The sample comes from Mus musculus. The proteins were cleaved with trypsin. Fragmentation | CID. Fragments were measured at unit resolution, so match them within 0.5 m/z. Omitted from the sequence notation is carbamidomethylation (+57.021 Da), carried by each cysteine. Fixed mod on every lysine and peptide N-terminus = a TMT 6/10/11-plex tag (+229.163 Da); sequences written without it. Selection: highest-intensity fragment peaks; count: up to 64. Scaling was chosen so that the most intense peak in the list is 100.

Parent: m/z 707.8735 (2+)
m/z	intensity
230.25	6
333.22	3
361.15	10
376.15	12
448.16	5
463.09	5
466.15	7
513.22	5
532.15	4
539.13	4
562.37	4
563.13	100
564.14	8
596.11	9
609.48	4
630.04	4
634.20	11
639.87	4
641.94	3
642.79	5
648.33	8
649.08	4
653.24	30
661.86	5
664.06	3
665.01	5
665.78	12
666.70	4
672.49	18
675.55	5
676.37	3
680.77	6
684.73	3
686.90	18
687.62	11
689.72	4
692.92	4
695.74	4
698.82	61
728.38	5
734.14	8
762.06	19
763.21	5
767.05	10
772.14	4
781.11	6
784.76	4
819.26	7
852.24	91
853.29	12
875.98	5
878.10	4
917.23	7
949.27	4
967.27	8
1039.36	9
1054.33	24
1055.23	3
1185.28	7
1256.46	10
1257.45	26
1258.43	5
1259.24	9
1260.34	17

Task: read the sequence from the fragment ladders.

Precursor m/z = 707.8735, charge = 2+, neutral mass = 1413.732 Da.

For the y series, read from the C-terminus and start from water plus a proton (19.018):
y1 376.15: +357.13 = K(+229.16)
y2 539.13: +162.98 = Y
y3 596.11: +56.98 = G
y4 653.24: +57.13 = G
y6 852.24: +199.00 = a mass that would fit A + Q
y7 967.27: +115.03 = D
y8 1054.33: +87.06 = S
MH+ exceeds the last y ion by 360.41, corresponding to M with the terminal +229.16

b ladder, starting at 1.007 for a proton, read from the N-terminus:
b1 361.15: +360.14 = M with the terminal +229.16
b2 448.16: +87.01 = S
b3 563.13: +114.97 = D
b4 634.20: +71.07 = A
b5 762.06: +127.86 = Q
b6 819.26: +57.20 = G
b8 1039.36: +220.10 = a mass that would fit G + Y
Final b -> MH+ less water: 357.37 = K(+229.16)

The peptide that matches is MSDAQGGYK, with a calculated mass of 1413.733 Da.

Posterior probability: 99%
Assignments: 563.13 [b3], 852.24 [y6], 698.82 [p-H2O^2+], 653.24 [y4], 1054.33 [y8], 762.06 [b5], 853.29 [y6 isotope], 376.15 [y1], 634.20 [b4], 361.15 [b1], 596.11 [y3], 1039.36 [b8], 967.27 [y7], 564.14 [b3 isotope], 819.26 [b6], 448.16 [b2], 763.21 [b5 isotope], 949.27 [y7-H2O], 539.13 [y2], 1055.23 [y8 isotope], 333.22 [a1]